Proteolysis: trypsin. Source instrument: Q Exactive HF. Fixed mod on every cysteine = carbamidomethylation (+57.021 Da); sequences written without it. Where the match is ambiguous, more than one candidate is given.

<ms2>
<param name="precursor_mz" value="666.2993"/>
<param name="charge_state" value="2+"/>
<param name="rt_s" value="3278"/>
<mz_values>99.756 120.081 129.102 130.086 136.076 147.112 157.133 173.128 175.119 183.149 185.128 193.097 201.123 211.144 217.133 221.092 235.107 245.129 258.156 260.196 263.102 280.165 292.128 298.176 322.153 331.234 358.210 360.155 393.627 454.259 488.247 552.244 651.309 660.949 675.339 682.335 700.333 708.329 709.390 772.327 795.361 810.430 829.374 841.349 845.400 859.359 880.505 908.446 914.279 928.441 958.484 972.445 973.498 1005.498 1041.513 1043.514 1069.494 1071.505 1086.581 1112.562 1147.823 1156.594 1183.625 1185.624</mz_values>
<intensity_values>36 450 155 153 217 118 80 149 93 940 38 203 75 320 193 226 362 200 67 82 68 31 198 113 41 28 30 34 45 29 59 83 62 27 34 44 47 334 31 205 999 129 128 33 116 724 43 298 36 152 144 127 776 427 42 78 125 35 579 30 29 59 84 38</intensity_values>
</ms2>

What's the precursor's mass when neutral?
First m/z − 1.00728, then × 2: 1330.584 Da.

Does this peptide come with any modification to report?
Yes, as follows: oxidation on M10.

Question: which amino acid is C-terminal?
Arginine, symbol R.

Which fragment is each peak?
y1 +R at 175.12 | y2 +M[Oxidation] at 322.15 | y4 +TE at 552.24 | y6 +GY at 772.33 | y7 +S at 859.36 | y8 +L at 972.45 | y9 +P at 1069.49 | b2 +DF at 263.10 | b3 +P at 360.16 | y2-CH4SO at 258.16 | y4-CH4SO at 488.25 | y5-CH4SO at 651.31 | y6-CH4SO at 708.33 | y7-CH4SO at 795.36 | y7-H2O at 841.35 | y8-CH4SO at 908.45 | y9-CH4SO at 1005.50 | a2 at 235.11 | PLS-H2O internal at 280.17 | PLS internal at 298.18 | FPL internal at 358.21 | imm. F at 120.08 | imm. Y at 136.08

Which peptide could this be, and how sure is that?
DFPLSGYTEM[Oxidation]R
Reliability: firm
Likely also present: GYALVEYENFK, 2+, precursor 666.82. Ions: y1 at 147.11 | b2 at 221.09 | b3 at 292.13 | y5 at 700.33 | y6 at 829.37 | y7 at 928.44 | y9 at 1112.56